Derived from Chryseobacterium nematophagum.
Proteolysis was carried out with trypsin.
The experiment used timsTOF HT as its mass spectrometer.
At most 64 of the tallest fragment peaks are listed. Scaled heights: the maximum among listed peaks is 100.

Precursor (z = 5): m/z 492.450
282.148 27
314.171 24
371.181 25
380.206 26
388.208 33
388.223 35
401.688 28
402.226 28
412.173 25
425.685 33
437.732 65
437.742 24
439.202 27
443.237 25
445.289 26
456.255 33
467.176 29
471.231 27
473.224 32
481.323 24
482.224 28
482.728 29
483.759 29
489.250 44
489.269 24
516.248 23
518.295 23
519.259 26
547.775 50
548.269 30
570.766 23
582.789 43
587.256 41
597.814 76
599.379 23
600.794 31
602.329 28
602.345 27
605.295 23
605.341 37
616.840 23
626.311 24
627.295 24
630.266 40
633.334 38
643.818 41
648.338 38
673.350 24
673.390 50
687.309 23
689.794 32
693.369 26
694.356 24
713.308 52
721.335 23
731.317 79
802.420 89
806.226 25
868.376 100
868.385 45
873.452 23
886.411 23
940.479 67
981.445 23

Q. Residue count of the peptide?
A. 22 residues long.

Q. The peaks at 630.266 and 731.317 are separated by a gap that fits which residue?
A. A difference of 101.051 is observed; it matches threonine (T), residue mass 101.048.

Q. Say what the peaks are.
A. y5 at 630.266 | y6 +T at 731.317 | y7 +H at 868.376 | y8 +L at 981.445 | y9++ +I at 547.775 | b3 +HIH at 388.208 | b4 +T at 489.250 | b5 +L at 602.345 | b6 +A at 673.390 | b7 +E at 802.420 | b8 +A at 873.452 | b11++ +YGA at 582.789 | b19+++ at 694.356 | y6-H2O at 713.308 | y7-H2O++ at 425.685 | y8-H2O++ at 482.224 | y8-NH3++ at 482.728 | int(LAE) at 314.171

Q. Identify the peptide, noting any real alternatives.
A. HIHTLAEAYGATVILHTDHC[Carbamidomethyl]AK
Match probability: 0.99
Could also be: none in contention

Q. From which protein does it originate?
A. Fructose-bisphosphate aldolase (D1632_02470, A0A3M7LDN2), residues 89 to 110 (other genes whose proteins hold it: 1).

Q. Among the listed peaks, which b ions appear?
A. b3, b4, b5, b6, b7, b8, b11 and b19.

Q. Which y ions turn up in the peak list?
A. y5, y6, y7, y8 and y9.

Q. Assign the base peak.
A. The ion at m/z 868.376 is y7, corresponding to the last 7 residues (HTDHCAK), charge 1+.